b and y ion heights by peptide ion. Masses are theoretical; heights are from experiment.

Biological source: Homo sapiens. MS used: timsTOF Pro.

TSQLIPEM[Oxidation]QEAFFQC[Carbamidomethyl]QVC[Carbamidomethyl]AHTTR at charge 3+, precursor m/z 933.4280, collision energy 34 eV
(317.1456 1.00) "b3"; (377.2143 0.15) "y3"; (430.2296 0.56) "b4"; (514.2732 0.31) "y4"; (543.3137 0.05) "b5";
(745.3410 0.24) "y6"; (877.8905 0.35) "y14++"; (1128.4852 0.50) "y18++"; (1185.0272 0.50) "y19++"; (1241.5692 0.37) "y20++"

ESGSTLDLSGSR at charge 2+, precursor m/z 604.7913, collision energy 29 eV
(406.2045 0.43) "y4"; (519.2885 0.33) "y5"; (575.2672 1.00) "b6"; (634.3155 0.53) "y6"; (690.2941 0.81) "b7";
(747.3995 0.61) "y7"; (803.3781 0.26) "b8"; (848.4472 0.51) "y8"; (935.4792 0.15) "y9"; (992.5007 0.15) "y10";
(1079.5327 0.19) "y11"

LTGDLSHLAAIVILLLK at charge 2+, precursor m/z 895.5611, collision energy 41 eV
(373.2809 0.83) "y3"; (387.1874 0.89) "b4"; (486.3650 0.75) "y4"; (500.2715 0.94) "b5"; (587.3035 0.74) "b6";
(599.4490 0.62) "y5"; (698.5175 0.97) "y6"; (724.3624 0.23) "b7"; (837.4465 0.55) "b8"; (882.6387 0.87) "y8";
(908.4836 0.73) "b9"; (953.6758 1.00) "y9"; (979.5208 0.45) "b10"; (1066.7599 0.53) "y10"; (1092.6047 0.25) "b11";
(1191.6732 0.27) "b12"; (1203.8187 0.65) "y11"; (1290.8508 0.90) "y12"; (1304.7573 0.84) "b13"

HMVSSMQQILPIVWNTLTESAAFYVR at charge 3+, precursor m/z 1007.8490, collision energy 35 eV
(274.1874 1.00) "y2"; (437.2507 0.12) "y3"; (521.7441 0.39) "b9++"; (626.8125 0.46) "b11++"; (933.9911 0.41) "y16++";
(990.5331 0.31) "y17++"; (1042.4808 0.51) "b9"; (1257.6473 0.26) "y11"

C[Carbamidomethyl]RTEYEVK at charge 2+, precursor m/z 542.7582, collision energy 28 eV
(246.1812 0.50) "y2"; (547.2293 0.52) "b4"; (710.2927 0.98) "b5"; (839.3352 1.00) "b6"; (938.4036 0.35) "b7"

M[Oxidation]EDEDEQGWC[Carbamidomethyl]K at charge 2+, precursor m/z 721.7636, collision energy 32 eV
(277.0853 0.81) "b2"; (307.1435 0.31) "y2"; (392.1122 0.38) "b3"; (493.2228 0.51) "y3"; (550.2442 1.00) "y4";
(636.1818 0.47) "b5"; (678.3028 0.51) "y5"; (893.2829 0.59) "b7"; (922.3723 0.33) "y7"; (950.3044 0.25) "b8";
(1051.4149 0.29) "y8"; (1166.4419 0.43) "y9"

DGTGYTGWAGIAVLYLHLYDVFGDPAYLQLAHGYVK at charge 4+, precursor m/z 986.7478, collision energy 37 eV
(331.1248 0.14) "b4"; (494.1881 0.14) "b5"; (595.2358 0.47) "b6"; (652.2573 0.22) "b7"; (674.3621 0.22) "y6";
(680.3746 0.83) "y12++"; (838.3366 1.00) "b8"; (909.3737 0.12) "b9"; (915.5047 0.70) "y8"; (966.3952 0.25) "b10";
(1028.5887 0.52) "y9"; (1291.6576 0.97) "y22++"; (1377.1659 0.33) "b26++"

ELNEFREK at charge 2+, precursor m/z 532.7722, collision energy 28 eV
(276.1554 0.84) "y2"; (357.1768 0.81) "b3"; (432.2565 0.42) "y3"; (486.2195 0.79) "b4"; (579.3250 0.99) "y4";
(708.3675 0.76) "y5"; (822.4105 1.00) "y6"; (935.4945 0.61) "y7"

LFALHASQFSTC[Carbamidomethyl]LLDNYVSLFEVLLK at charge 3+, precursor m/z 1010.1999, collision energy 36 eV
(260.1969 0.38) "y2"; (261.1598 0.63) "b2"; (332.1969 0.44) "b3"; (373.2809 1.00) "y3"; (472.3493 0.72) "y4";
(582.3398 0.40) "b5"; (601.3920 0.94) "y5"; (653.3770 0.13) "b6"; (662.8792 0.36) "y11++"; (682.3268 0.63) "b12++";
(738.8688 0.40) "b13++"; (740.4090 0.29) "b7"; (748.4603 0.70) "y6"; (776.9347 0.83) "y13++"; (795.4109 0.87) "b14++";
(852.9243 0.35) "b15++"; (861.5444 0.36) "y7"; (868.4676 0.16) "b8"; (909.9458 0.60) "b16++"; (948.5764 0.56) "y8";
(991.4775 0.84) "b17++"; (1015.5359 0.65) "b9"; (1041.0117 0.43) "b18++"; (1047.6449 0.39) "y9"; (1102.5680 0.23) "b10";
(1203.6157 0.06) "b11"; (1214.6039 0.40) "b21++"; (1279.1252 0.67) "b22++"; (1328.6594 0.41) "b23++"; (1439.7781 0.31) "y12"

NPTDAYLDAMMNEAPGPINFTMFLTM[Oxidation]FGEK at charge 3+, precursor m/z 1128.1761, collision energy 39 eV
(480.2453 0.49) "y4"; (499.2147 0.56) "b5"; (627.2807 1.00) "y5"; (662.2780 0.16) "b6"; (728.3284 0.50) "y6";
(890.3890 0.27) "b8"; (923.4493 0.57) "y16++"; (958.9679 0.73) "y17++"; (961.4261 0.48) "b9"; (988.4808 0.41) "y8";
(1092.4667 0.36) "b10"; (1223.5071 0.12) "b11"; (1481.6803 0.34) "y12"